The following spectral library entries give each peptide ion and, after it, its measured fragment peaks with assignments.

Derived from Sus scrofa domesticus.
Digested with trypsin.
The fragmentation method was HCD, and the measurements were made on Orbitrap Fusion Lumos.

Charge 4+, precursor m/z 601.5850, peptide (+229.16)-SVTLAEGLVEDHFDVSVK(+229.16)
  110.07 22 imm. H
  120.08 23 imm. F
  136.08 8
  141.10 5
  143.12 5
  159.11 4
  169.10 5
  169.13 4
  175.12 8
  176.16 4
  183.15 8
  197.13 4
  201.09 9 int AE
  225.10 6 int DH-CO
  229.17 9
  230.17 68 whole tag
  248.18 6
  253.09 10 int DH
  258.11 5 int AEG
  285.13 5 int HF
  313.14 4
  315.26 5
  317.20 11 b1
  329.24 5
  343.25 10
  359.21 15
  363.20 5
  364.12 7 int EDH-H2O
  369.70 11
  375.27 31
  376.28 100 y1
  382.14 9 int EDH
  388.28 6 a2
  398.19 12
  399.20 25
  400.16 9 int DHF
  400.28 7
  416.27 17 b2
  435.75 11
  446.74 11
  447.31 5
  453.21 6
  457.30 18
  471.31 11
  473.29 8
  473.33 14
  475.34 20 y2
  481.20 5 int VEDH
  487.31 18
  489.32 5 a3
  491.30 4
  494.28 5
  496.27 8
  499.31 23 b3-H2O
  504.33 35
  514.32 5
  515.19 6 int DHFD
  517.32 61 b3
  522.28 27
  530.80 10 y7^2
  542.39 5
  562.38 38 y3
  570.38 11
  573.36 19
  584.40 10
  592.35 5
  593.35 9
  612.39 11 b4-H2O
  621.34 27
  626.22 5
  630.40 52 b4
  639.40 12
  644.23 7
  657.41 20
  661.44 20 y4
  689.40 13
  699.42 11
  701.44 32 b5
  702.37 5 y10^2
  730.40 4
  731.42 5
  734.43 5
  738.40 9
  743.30 9
  755.41 13
  776.47 28 y5
  787.42 6 y12^2
  804.48 9
  822.45 9
  830.48 12 b6
  870.49 30
  871.94 5 b14^2
  872.44 6 b14^2 isotope
  887.50 24 b7
  894.34 6
  923.54 24 y6
  1000.59 6 b8
  1007.43 5
  1060.60 4 y7
  1104.48 6
ID confidence: 99%

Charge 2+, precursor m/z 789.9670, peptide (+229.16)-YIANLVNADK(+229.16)
  110.07 15
  120.08 5
  136.08 6 imm. Y
  158.09 3
  158.14 1
  159.09 5
  169.13 2
  171.08 2
  173.15 4
  175.12 9
  175.16 3
  176.16 6
  181.59 5
  183.11 2
  183.15 2
  185.09 2
  186.09 3
  186.15 4
  188.16 9
  188.17 2
  197.13 2
  200.14 3
  211.14 2
  212.10 2
  213.09 2
  215.14 2
  223.16 2
  226.12 3
  228.13 2
  229.12 2
  229.17 2
  230.17 100 whole tag
  230.18 7
  239.11 2
  248.18 4
  251.15 2
  273.21 3
  287.19 2
  299.17 5 int IAN
  301.24 2
  313.24 3
  315.26 2
  317.20 2
  329.24 5
  331.22 2
  331.25 2
  334.68 1
  343.25 4
  345.20 2
  349.24 2
  358.23 4
  359.21 2
  365.24 13 a1
  376.28 35 y1
  377.24 6
  393.23 25 b1
  400.28 2
  444.27 2
  447.31 3
  457.30 2
  471.31 2
  473.26 3
  473.33 12
  478.32 5 a2
  491.30 3 y2
  502.28 2
  505.32 2
  506.32 11 b2
  529.32 2
  562.34 3 y3
  577.35 7 b3
  588.38 2
  598.84 2
  616.33 9
  620.36 2
  641.38 2
  658.41 2
  663.40 3 a4
  669.87 1
  676.38 6 y4
  689.43 2
  691.40 17 b4
  701.41 3
  726.40 2
  729.41 7
  775.45 3 y5
  776.49 2 a5
  777.49 3
  804.48 6 b5
  805.48 9
  876.48 3
  889.54 2
  903.55 2 b6
  904.55 3
  933.50 2
  1003.58 2
  1010.50 1
  1018.59 2
  1047.54 2
  1148.59 4
ID confidence: 99%

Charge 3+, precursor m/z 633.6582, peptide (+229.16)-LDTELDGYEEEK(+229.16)
  110.07 10
  120.08 58
  136.08 37 imm. Y
  156.08 4
  157.06 7
  159.08 4
  159.09 3
  171.08 4
  175.07 6
  175.12 12
  176.16 5
  181.59 8
  186.04 3
  188.16 6
  193.10 6
  195.08 3
  197.13 3
  201.12 4
  207.11 7
  217.10 6
  226.08 5
  229.12 4
  230.17 80 whole tag
  230.18 5
  235.11 5
  241.08 4
  248.18 15
  256.09 3
  274.10 5
  286.12 4
  304.13 5
  315.26 9 a1
  329.24 3
  343.25 15 b1
  359.21 8
  361.14 3
  375.27 3
  376.28 95 y1
  389.25 3
  443.28 4
  458.28 15 b2
  473.33 3
  474.24 20
  487.31 11 y2-H2O
  489.36 54
  505.32 19 y2
  512.30 3
  515.30 5
  517.28 5
  523.34 4
  530.31 6
  541.32 4 b3-H2O
  544.33 6
  559.33 10 b3
  571.26 3
  586.37 4
  588.26 6
  588.36 3
  589.27 100
  589.32 4
  603.38 3
  604.39 44
  616.35 7 y3-H2O
  621.34 24
  631.36 4
  659.36 10
  660.36 11
  674.36 5
  675.42 16
  678.91 4
  688.37 37 b4
  692.38 9
  702.35 34
  719.38 9
  720.36 4
  745.39 6 y4-H2O
  752.39 3
  762.46 17
  763.40 11 y4
  771.37 3
  799.37 3
  801.45 4 b5
  805.44 4
  817.38 47
  820.44 7
  831.47 3
  849.49 11
  876.41 9
  885.40 3
  886.40 42
  904.41 42
  916.48 16 b6
  934.48 4
  973.50 18 b7
  998.47 3
  1005.47 3
  1023.48 5
  1051.48 5
  1109.60 3
  1120.49 3
ID confidence: 99%

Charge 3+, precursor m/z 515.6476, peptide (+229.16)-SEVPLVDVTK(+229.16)
  110.07 2
  120.08 1
  136.08 5
  158.12 3
  169.10 1
  173.15 2
  175.12 1
  175.16 2
  176.16 3
  181.59 1
  183.15 6 int PL-CO
  186.15 1
  187.11 9 int VD-CO
  188.16 2
  201.12 1 int VT
  211.14 5 int PL
  215.10 3 int VD
  230.17 36 whole tag
  230.18 2
  247.20 2
  248.18 3
  273.21 13
  289.21 1 a1
  301.21 10
  310.21 1 int VPL
  317.20 6 b1
  321.69 3
  331.22 1
  343.25 2
  345.20 64
  372.28 2
  373.28 5
  376.28 29 y1
  386.26 1
  400.28 5
  401.28 16
  402.22 2
  402.26 2
  414.29 1
  416.27 2
  418.25 10 a2
  425.24 5 int PLVD
  428.23 2 b2-H2O
  430.25 1
  430.29 24
  433.30 4
  445.24 2
  446.24 59 b2
  457.30 2
  458.28 34
  459.31 2 y2-H2O
  470.30 3
  471.31 4
  475.34 1
  476.32 2
  477.32 54 y2
  487.31 8
  487.33 7
  508.26 2
  517.32 17 a3
  527.30 2 b3-H2O
  544.31 3
  545.31 100 b3
  558.38 1 y3-H2O
  562.38 1
  576.39 15 y3
  584.36 2
  598.38 3
  619.40 2
  637.30 3
  642.37 16 b4
  648.39 1
  673.41 3 y4-H2O
  683.43 2
  691.42 25 y4
  708.34 3
  716.45 2
  727.46 12 a5
  754.45 1
  755.45 33 b5
  790.49 5 y5
  849.40 1
  854.52 2 b6
  969.55 9 b7
ID confidence: 99%

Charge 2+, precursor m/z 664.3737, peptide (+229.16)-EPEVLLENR
  110.07 36
  112.09 3 imm. R-NH3
  115.09 3
  120.08 4
  136.08 11
  158.09 9 y1-NH3
  173.15 5
  175.12 30 y1
  175.16 4
  176.16 7
  181.59 8
  186.15 4
  188.16 13
  188.17 3
  199.11 7
  199.18 3
  201.12 3
  213.16 3
  221.10 3
  221.13 5
  227.10 24
  229.17 7
  230.16 3
  230.17 100 whole tag
  238.08 4
  239.11 3
  243.13 4
  248.18 5
  255.11 5
  272.14 14 y2-NH3
  289.16 29 y2
  301.21 3
  301.24 3
  303.22 3
  307.16 3
  324.15 3
  326.17 27 int PEV
  331.22 36 a1
  342.25 6
  359.21 33 b1
  363.17 3
  365.24 3
  366.14 3
  376.28 24
  393.23 5
  395.20 3
  396.71 4
  400.28 3
  401.18 3 y3-NH3
  414.23 3
  418.20 3 y3
  430.29 3
  433.30 3
  439.25 14 int PEVL
  443.25 3
  456.27 3 b2
  473.33 3
  475.34 3
  486.24 4
  489.25 36
  489.36 3
  499.34 6
  514.26 4 y4-NH3
  522.28 6
  524.27 3
  524.34 5
  528.33 9
  531.29 5 y4
  557.32 5 a3
  562.34 9
  585.31 28 b3
  588.32 23
  595.31 5
  637.40 5
  644.37 7 y5
  646.85 3
  656.38 6 a4
  666.35 5
  673.37 4
  684.38 33 b4
  690.40 6
  714.40 3
  743.44 10 y6
  747.39 3
  769.47 5 a5
  794.41 5
  797.46 25 b5
  843.45 4
  871.45 5
  872.48 4 y7
  898.45 4
  910.54 5 b6
  923.45 3
  952.51 5 y8-NH3
  969.53 42 y8
  1098.58 5
  1152.59 3
  1169.61 12
  1170.61 16
  1172.62 7
ID confidence: 99%

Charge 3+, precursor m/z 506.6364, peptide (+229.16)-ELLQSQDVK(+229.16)
  110.07 19
  116.07 2
  120.08 9
  136.08 12
  141.10 2
  158.09 4
  159.09 3
  167.08 2
  170.09 2
  171.08 4
  173.15 5
  175.12 21
  175.16 3
  176.16 6
  181.06 6
  181.59 6
  186.15 3
  187.11 2
  188.16 7
  198.09 6 int QS-H2O
  199.07 4
  201.12 3
  216.10 6 int QS
  226.08 3
  227.07 3
  229.17 3
  230.17 100 whole tag
  230.18 7
  242.15 3 int LQ
  244.09 3 int QD
  247.20 4
  248.18 8
  273.21 2
  288.20 5
  301.21 4
  301.24 2
  313.24 3
  314.10 3
  315.26 10
  321.15 2
  329.24 3
  331.12 3 int SQD
  331.22 11 a1
  343.25 13
  345.20 2
  349.24 2
  350.71 2 y4-H2O^2
  358.21 3
  358.23 7
  359.21 55 b1
  365.24 12
  375.27 3
  376.28 80 y1
  377.24 6
  386.26 3
  393.23 20
  400.28 3
  430.71 5
  431.21 7
  442.25 3
  443.32 3
  444.26 3
  444.30 15 a2
  447.31 3
  458.28 4
  459.74 3
  471.31 7
  472.30 87 b2
  473.33 4
  474.24 7
  475.34 32 y2
  478.32 3
  482.76 3
  487.31 2
  488.31 13
  489.36 4
  543.33 2
  550.30 2
  557.39 10 a3
  573.31 2
  585.38 56 b3
  586.34 9
  587.32 3
  590.37 30 y3
  602.41 10
  643.33 4
  660.34 4
  672.39 2
  685.44 5 a4
  687.38 3
  701.40 11 y4-NH3
  713.44 15 b4
  715.38 9
  718.43 2 y4
  782.46 3 b5-H2O
  800.47 3 b5
  805.46 5 y5
  853.44 2
  854.44 4
  897.49 2
ID confidence: 99%